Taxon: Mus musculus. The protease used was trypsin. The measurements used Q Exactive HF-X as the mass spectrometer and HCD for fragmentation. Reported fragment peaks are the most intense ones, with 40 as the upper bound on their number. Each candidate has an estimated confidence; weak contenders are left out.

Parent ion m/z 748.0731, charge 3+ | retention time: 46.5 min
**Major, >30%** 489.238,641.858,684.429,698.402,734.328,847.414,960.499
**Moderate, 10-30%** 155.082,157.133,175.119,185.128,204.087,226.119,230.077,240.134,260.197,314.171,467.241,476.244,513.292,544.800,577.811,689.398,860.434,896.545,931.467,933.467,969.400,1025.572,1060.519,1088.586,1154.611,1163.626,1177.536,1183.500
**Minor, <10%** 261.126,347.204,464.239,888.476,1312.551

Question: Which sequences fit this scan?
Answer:
1) KIRQQEIEEKLIEEETAR	very strong

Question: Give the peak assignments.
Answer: y1 = 175.119 | y3 = 347.204 | y4 = 476.244 | b8²⁺ = 513.292 | y9²⁺ = 544.800 | b9²⁺ = 577.811 | b10²⁺ = 641.858 | b11-H2O²⁺ = 689.398 | b11²⁺ = 698.402 | y6 = 734.328 | y7 = 847.414 | y8 = 960.499 | b8 = 1025.572 | y9 = 1088.586 | b9 = 1154.611

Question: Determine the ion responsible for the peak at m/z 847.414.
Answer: m/z 847.414: y7, the last 7 residues (IEEETAR), charge 1+.

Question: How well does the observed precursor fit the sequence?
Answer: Theoretical m/z 748.0728; mass error +0.4 ppm.